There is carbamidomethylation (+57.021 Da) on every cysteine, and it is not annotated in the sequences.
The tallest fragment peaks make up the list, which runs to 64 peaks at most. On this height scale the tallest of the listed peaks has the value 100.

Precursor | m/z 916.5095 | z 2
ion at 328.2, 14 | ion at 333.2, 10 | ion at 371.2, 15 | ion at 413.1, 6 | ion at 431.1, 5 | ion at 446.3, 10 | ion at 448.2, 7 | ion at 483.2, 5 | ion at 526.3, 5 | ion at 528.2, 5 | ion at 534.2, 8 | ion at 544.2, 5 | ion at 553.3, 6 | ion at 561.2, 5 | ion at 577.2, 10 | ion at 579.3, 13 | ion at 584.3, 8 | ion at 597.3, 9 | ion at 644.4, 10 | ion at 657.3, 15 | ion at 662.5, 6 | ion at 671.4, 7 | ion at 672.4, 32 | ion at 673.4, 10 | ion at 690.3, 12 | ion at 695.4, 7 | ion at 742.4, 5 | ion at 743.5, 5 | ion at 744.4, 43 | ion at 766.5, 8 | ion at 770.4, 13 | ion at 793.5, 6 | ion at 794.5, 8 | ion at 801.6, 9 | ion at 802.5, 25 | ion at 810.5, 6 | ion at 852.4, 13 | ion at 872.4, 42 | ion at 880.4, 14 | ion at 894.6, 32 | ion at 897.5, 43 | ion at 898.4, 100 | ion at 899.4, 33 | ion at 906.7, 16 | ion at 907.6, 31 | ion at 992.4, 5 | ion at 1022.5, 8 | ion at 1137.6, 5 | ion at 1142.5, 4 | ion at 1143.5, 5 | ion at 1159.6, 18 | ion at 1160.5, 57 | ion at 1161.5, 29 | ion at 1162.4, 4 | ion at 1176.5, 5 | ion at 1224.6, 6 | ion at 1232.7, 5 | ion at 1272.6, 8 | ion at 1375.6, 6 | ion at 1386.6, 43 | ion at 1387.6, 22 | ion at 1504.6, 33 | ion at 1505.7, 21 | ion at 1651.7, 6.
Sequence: LVAR[Label:13C(6)]PEPATGYTLEFR[Label:13C(6)]
Assignment confidence: near certain, 99%
Competing matches: n/a
Calculated monoisotopic mass: 1831.0031 Da | Bonds covered: 8 of 15 | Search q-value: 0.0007 | Residues whose order the peaks leave open: L1-V2, A3-R4, P5-E6, P7-A8, T9-Y11, T12-L13
Identified fragments: 328.2 y(2); 446.3 b(4); 526.3 b(5)-NH3; 553.3 y(4)-NH3; 644.4 a(6); 671.4 y(5); 672.4 b(6); 673.4 b(6) iso1; 801.6 y(14)-H2O^2; 810.5 y(14)^2; 907.6 p-H2O^2; 992.4 y(8); 1142.5 y(10)-H2O; 1160.5 y(10); 1272.6 y(11)-NH3; 1375.6 b(13); 1386.6 y(12); 1387.6 y(12) iso1; 1504.6 b(14); 1505.7 b(14) iso1; 1651.7 b(15)

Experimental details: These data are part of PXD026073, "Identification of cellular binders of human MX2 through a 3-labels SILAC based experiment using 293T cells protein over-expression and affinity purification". Organism: Homo sapiens. Recorded for this sample: strain: 293T; material: cell lysate; extract: streptavidin affinity purification. For digestion, trypsin was used. Spectra were acquired on LTQ Orbitrap Velos. Fragment tolerance: 0.5 m/z.